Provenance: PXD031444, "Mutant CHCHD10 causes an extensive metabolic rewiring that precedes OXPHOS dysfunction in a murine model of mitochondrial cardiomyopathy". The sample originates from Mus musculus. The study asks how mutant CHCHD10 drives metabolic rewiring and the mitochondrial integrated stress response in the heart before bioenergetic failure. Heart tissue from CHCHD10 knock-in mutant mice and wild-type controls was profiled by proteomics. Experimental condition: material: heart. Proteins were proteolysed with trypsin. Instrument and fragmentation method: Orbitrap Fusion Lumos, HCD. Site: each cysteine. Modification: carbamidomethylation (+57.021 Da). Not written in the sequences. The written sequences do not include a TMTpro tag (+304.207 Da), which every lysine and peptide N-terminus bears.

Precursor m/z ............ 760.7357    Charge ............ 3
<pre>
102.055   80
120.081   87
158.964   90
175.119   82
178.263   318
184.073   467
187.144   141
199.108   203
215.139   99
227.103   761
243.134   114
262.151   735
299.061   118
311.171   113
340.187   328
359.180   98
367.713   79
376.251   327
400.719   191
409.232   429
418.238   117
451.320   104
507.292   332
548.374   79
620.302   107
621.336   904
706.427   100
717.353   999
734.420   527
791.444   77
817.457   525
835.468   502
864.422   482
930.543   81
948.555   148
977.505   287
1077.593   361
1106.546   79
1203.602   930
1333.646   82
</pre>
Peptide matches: {"AMNLTLEPEIFPAATDSR": "confident, 99%"}
Mods: only the fixed ones; Theoretical neutral mass: 2279.1792 Da; Precursor mass error: +2.6 ppm; Share of listed intensity explained: 81%; Cleavages seen: 14 of 17; Protein's organism: Mus musculus; Measured neutral mass: 2279.185 Da; Stretches of unproven order: A13-D16
What each peak is: E immonium 102.055, F immonium 120.081, y1 175.119, internal-LT-CO 187.144, internal-EP-CO 199.108, internal-LT 215.139, internal-EP 227.103, internal-LE 243.134, y2 262.151, internal-LEP 340.187, y7²⁺ 359.180, b1 376.251, b2 507.292, y6 620.302, b3 621.336, a4 706.427, y7 717.353, b4 734.420, b5-H2O 817.457, b5 835.468, y8 864.422, b6-H2O 930.543, b6 948.555, y9 977.505, b7 1077.593, y10 1106.546, y11 1203.602